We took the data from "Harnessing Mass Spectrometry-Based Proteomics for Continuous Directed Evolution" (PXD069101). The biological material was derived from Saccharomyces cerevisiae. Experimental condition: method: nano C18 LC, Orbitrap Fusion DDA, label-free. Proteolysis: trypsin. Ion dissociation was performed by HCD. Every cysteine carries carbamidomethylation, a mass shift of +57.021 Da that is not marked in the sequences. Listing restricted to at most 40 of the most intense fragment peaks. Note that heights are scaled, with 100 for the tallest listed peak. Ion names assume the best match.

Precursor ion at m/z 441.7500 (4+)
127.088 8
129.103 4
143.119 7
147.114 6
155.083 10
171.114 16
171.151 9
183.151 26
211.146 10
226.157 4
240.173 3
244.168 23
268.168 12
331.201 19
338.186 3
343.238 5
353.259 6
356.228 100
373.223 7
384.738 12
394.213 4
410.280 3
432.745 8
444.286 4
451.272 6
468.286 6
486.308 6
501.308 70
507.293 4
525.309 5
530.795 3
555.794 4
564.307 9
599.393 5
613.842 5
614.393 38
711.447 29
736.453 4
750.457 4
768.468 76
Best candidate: no peptide assigned
Observed mass: 1762.971 Da